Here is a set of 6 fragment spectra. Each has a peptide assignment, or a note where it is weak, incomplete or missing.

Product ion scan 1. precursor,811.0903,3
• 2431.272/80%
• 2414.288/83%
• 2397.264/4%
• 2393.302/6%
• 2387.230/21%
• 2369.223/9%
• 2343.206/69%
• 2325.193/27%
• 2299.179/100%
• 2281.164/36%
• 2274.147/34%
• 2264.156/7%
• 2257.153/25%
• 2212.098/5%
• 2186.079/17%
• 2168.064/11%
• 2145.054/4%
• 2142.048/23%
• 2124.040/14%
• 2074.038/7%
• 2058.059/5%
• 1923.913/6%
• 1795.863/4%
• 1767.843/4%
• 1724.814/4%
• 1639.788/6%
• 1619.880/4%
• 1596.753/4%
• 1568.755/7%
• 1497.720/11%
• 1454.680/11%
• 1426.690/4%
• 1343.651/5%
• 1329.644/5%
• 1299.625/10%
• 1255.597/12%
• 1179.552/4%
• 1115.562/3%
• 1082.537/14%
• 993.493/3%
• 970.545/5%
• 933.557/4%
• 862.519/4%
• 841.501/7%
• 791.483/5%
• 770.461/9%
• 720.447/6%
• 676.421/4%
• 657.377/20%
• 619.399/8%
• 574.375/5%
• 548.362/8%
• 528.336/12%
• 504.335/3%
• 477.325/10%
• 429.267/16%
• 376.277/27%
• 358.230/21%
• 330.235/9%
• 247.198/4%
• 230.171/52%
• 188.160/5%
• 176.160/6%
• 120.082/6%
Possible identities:
#1 (tmt)-QAVEIAETNFQAAATAATK(tmt) + a calcium ion in place of two protons (+37.947 Da) (site open) - 90%
Protein match: Phasin (phaP1, Q0KBV4)
Observed mass: 2430.249 Da
Ion assignments: 120.08 (Imm-F) | 230.17 (cleaved tag) | 330.24 (a_1) | 358.23 (b_1) | 376.28 (y_1) | 429.27 (b_2) | 477.33 (y_2) | 528.34 (b_3) | 548.36 (y_3) | 619.40 (y_4) | 657.38 (b_4) | 720.45 (y_5) | 770.46 (b_5) | 791.48 (y_6) | 841.50 (b_6) | 862.52 (y_7) | 933.56 (y_8) | 993.49 (y_17-NH3++) | 2074.04 (y_18) | 2431.27 (prec)

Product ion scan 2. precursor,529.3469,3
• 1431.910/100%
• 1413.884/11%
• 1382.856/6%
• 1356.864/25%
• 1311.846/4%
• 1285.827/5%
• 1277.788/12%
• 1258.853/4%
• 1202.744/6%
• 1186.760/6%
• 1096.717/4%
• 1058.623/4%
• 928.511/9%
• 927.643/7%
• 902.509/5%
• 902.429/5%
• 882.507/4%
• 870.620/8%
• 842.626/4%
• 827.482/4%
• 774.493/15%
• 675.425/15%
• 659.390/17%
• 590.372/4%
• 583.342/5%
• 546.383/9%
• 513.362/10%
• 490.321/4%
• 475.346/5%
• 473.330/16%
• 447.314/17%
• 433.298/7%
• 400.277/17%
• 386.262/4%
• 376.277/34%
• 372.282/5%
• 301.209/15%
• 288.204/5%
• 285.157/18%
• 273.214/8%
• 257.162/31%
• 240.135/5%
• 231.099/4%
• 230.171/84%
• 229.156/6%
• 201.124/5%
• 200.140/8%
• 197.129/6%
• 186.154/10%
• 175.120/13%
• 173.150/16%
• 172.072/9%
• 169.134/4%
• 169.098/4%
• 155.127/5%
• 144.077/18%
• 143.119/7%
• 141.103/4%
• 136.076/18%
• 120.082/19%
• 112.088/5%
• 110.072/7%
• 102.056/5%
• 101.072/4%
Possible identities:
#1 (tmt)-AVLK(tmt)PE(cam)GK(tmt) - 70%
Observed mass: 1585.019 Da
Ion assignments: 230.17 (cleaved tag) | 273.21 (a_1) | 301.21 (b_1) | 372.28 (a_2) | 376.28 (y_1) | 400.28 (b_2) | 433.30 (y_2) | 513.36 (b_3) | 842.63 (a_4) | 870.62 (b_4) | 1186.76 (y_6) | 1285.83 (y_7)

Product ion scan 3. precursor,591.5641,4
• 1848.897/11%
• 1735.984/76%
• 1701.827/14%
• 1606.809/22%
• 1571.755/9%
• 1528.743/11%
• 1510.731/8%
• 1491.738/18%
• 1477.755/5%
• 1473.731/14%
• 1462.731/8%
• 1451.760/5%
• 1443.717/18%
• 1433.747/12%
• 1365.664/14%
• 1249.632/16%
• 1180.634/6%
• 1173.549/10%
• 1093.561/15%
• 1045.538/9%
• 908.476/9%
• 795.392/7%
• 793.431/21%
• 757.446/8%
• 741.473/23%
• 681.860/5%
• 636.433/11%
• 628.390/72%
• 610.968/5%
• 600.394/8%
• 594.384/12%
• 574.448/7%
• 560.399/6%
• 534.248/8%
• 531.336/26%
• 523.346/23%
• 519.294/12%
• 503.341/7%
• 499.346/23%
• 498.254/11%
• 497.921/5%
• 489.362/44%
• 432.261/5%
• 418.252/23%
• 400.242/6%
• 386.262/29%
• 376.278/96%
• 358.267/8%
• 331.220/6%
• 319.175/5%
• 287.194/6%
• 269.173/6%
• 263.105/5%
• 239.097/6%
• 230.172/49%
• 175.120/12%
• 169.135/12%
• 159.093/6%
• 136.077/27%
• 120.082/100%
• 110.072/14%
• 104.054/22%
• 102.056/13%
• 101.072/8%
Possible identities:
#1 (tmt)-GVIELMPVSDGIQYAFK(tmt) and a calcium ion in place of two protons (+37.947 Da), position not fixed by the fragments - 90%
Protein match: Ornithine cyclodeaminase (H16_A0689, Q0KDT4)
Observed mass: 2362.227 Da
Ion assignments: 101.07 (Imm-Q) | 102.06 (Imm-E) | 104.05 (Imm-M) | 120.08 (Imm-F) | 136.08 (Imm-Y) | 230.17 (cleaved tag) | 287.19 (b_1) | 358.27 (a_2) | 376.28 (y_1) | 386.26 (b_2) | 499.35 (b_3) | 523.35 (y_2) | 594.38 (y_3) | 600.39 (a_4) | 628.39 (b_4) | 741.47 (b_5) | 757.45 (y_4) | 1365.66 (b_11) | 1473.73 (y_11-H2O) | 1491.74 (y_11) | 1606.81 (b_13)

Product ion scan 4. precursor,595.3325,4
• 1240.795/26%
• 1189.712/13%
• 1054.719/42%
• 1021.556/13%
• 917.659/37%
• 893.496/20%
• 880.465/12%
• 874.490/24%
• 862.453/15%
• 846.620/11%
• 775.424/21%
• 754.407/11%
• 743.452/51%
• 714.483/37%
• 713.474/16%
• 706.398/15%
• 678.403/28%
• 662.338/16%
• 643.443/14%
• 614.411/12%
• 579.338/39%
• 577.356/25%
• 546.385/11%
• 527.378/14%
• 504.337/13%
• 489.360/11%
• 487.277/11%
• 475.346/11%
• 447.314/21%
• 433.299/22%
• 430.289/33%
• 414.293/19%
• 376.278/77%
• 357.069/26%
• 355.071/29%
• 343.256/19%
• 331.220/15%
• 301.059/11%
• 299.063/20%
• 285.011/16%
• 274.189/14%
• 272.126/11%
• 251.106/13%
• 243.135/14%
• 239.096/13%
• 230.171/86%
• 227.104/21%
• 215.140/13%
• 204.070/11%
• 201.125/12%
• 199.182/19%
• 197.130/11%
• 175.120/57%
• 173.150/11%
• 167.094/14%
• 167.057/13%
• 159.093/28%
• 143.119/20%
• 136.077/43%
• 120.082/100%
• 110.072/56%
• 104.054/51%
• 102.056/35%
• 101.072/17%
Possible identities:
#1 (tmt)-IALSEMVVDGIQTNVPLH(cam)R - 70%
Observed mass: 2377.301 Da
Ion assignments: 101.07 (Imm-Q) | 102.06 (Imm-E) | 104.05 (Imm-M) | 110.07 (Imm-H) | 175.12 (y_1) | 230.17 (cleaved tag) | 272.13 (VDG internal) | 343.26 (b_1) | 414.29 (b_2) | 527.38 (b_3) | 579.34 (y_4) | 614.41 (b_4) | 678.40 (y_5) | 743.45 (b_5) | 775.42 (y_6-NH3) | 874.49 (b_6) | 893.50 (y_7) | 1021.56 (y_8)

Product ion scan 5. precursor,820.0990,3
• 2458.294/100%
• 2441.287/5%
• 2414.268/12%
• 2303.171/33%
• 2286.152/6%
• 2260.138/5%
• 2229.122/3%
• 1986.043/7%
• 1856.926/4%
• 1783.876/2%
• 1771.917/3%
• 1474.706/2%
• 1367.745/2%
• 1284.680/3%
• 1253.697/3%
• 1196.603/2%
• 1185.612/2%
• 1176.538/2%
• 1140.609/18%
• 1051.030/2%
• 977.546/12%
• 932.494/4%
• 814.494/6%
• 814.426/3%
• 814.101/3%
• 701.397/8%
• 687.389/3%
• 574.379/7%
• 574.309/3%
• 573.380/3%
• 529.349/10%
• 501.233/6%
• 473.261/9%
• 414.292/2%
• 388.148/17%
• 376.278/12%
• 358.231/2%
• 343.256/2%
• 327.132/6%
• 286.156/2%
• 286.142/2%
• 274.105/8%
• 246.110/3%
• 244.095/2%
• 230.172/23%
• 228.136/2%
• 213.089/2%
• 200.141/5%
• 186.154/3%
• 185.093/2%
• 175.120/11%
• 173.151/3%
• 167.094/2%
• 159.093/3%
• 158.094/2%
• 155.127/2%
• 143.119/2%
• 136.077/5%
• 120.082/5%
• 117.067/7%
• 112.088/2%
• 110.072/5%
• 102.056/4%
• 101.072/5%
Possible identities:
#1 (tmt)-GADTITSGLEVTWSNTPTK(tmt) with a sodium ion in place of a proton (+21.982 Da); the site is not settled - 40%
Observed mass: 2457.275 Da
Ion assignments: 159.09 (Imm-W) | 230.17 (cleaved tag) | 358.23 (b_2) | 376.28 (y_1) | 473.26 (b_3) | 574.31 (b_4) | 574.38 (y_3) | 687.39 (b_5) | 814.10 (prec-H2O+++) | 814.43 (prec-NH3+++) | 932.49 (b_8) | 1051.03 (y_17++) | 1196.60 (b_10) | 1771.92 (y_14) | 1783.88 (b_15) | 1986.04 (y_16) | 2458.29 (prec)

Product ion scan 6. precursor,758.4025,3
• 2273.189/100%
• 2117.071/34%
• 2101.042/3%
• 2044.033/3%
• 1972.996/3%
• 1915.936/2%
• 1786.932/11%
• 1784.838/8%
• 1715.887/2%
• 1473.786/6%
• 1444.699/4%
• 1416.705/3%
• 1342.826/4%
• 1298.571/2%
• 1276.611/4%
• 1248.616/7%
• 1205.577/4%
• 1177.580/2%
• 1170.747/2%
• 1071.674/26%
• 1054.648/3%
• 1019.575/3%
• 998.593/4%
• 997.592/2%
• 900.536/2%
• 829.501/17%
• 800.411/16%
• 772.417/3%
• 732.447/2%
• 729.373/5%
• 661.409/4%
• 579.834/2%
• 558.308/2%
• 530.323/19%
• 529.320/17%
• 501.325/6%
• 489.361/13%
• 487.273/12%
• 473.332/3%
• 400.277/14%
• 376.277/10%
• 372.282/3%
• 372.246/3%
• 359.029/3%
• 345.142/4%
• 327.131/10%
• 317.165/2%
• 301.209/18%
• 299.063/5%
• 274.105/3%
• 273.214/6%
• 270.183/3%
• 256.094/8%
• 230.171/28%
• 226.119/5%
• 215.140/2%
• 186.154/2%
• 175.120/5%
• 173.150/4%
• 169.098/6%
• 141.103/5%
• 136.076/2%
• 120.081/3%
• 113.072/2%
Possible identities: none found
Observed mass: 2272.186 Da

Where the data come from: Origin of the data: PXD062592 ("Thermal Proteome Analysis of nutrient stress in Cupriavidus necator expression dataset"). Sample origin: Cupriavidus necator H16. Digested with trypsin. Acquisition instrument: Q Exactive. The peak lists were processed by MaxQuant, which moves fragments of known charge to their 1+ m/z.